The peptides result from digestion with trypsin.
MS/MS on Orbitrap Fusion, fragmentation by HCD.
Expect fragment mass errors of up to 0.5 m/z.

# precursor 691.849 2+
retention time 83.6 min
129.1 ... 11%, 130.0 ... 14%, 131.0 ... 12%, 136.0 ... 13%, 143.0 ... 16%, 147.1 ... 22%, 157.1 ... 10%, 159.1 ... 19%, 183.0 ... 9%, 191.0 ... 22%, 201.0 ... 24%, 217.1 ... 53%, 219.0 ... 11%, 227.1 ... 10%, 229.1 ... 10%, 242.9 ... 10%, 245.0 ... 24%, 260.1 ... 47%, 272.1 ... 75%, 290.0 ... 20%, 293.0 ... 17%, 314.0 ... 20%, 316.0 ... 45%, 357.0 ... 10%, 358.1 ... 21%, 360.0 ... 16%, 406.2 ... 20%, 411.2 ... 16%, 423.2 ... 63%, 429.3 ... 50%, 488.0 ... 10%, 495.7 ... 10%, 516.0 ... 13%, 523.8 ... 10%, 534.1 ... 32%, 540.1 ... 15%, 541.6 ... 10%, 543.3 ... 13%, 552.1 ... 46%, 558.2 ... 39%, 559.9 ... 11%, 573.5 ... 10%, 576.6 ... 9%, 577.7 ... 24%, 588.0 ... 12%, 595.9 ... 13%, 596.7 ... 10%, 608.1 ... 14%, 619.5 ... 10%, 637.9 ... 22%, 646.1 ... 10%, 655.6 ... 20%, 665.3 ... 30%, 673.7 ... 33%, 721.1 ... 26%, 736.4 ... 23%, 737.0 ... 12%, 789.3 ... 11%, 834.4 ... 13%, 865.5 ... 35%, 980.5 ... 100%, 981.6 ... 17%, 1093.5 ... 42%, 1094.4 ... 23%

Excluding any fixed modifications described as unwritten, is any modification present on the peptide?
None.

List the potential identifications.
ASMLDEAIEYLK, probability 0.99

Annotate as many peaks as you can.
y1-H2O (129.1), imm Y (136.0), y1 (147.1), b2 (159.1), y2 (260.1), b3-H2O (272.1), b3 (290.0), y3-NH3 (406.2), y3 (423.2), y4 (552.1), y5 (665.3), y6 (736.4), y7 (865.5), y8 (980.5), y8 isotope (981.6), y9 (1093.5), y9 isotope (1094.4)